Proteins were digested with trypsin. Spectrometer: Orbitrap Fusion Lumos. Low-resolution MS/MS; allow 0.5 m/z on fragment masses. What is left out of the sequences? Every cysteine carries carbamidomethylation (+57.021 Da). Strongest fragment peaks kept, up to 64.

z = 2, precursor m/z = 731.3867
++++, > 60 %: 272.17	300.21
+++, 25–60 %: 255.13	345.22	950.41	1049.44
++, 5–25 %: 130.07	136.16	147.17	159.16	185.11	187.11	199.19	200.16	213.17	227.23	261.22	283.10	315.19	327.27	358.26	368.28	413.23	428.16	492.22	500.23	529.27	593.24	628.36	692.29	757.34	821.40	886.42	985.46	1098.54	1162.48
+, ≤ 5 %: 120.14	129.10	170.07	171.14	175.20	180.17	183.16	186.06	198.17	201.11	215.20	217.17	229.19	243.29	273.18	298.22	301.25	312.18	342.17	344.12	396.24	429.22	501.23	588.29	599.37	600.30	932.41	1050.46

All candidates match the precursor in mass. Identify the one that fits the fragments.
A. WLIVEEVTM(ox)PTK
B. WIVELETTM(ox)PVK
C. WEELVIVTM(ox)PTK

WLIVEEVTM(ox)PTK, candidate A. The b and y ion matches total 11 for A, 5 for B and 5 for C.

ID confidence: confident, 99%
Marked peaks: [(129.10, "y1-H2O+"), (130.07, "y1-NH3+"), (147.17, "y1+"), (272.17, "a2+"), (283.10, "b2-NH3+"), (300.21, "b2+"), (345.22, "y3+"), (396.24, "b3-NH3+"), (413.23, "b3+"), (492.22, "y4+"), (593.24, "y5+"), (692.29, "y6+"), (821.40, "y7+"), (932.41, "y8-H2O+"), (950.41, "y8+"), (1049.44, "y9+"), (1050.46, "y9+ 13C"), (1162.48, "y10+")]